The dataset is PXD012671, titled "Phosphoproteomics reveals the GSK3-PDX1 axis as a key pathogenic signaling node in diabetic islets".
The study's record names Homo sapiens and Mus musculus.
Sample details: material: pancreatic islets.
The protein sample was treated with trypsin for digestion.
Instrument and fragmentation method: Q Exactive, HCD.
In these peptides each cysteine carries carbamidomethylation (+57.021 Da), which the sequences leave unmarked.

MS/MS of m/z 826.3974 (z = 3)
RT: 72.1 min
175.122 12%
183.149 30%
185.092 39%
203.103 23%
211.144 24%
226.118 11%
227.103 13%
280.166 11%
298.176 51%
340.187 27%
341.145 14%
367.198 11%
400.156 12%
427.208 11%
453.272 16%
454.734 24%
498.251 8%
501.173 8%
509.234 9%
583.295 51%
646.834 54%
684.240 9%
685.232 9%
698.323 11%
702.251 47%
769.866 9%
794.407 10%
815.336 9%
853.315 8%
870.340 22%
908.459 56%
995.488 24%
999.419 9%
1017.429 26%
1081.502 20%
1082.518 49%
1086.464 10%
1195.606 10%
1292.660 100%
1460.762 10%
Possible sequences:
* TTLPQDCSNPAPLSSPLN(deam)GVHDR (0.99)
Modifications: deamidation on N18 | Elemental formula: C103H165N31O38S | Calculated monoisotopic mass: 2476.1653 Da | Precursor mass error: +2.1 ppm | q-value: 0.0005 | Protein match: Beta-galactosidase (GLB1, P16278) | Position in protein: 420-442 | Organism: Homo sapiens
What each peak is: 175.122 [y1]; 427.208 [y3]; 583.295 [y5]; 698.323 [y6]; 908.459 [y8]; 454.734 [y8 2+]; 995.488 [y9]; 498.251 [y9 2+]; 1082.518 [y10]; 1195.606 [y11]; 1292.660 [y12]; 646.834 [y12 2+]; 1460.762 [y14]; 1081.502 [y20 2+]; 203.103 [b2]; 1017.429 [b9]; 185.092 [b2-H2O]; 298.176 [b3-H2O]; 999.419 [b9-H2O]; 183.149 [internal LP-CO]; 211.144 [internal LP]; 226.118 [internal PQ]; 341.145 [internal PQD]; 501.173 [internal PQDC]; 702.251 [internal PQDCSN]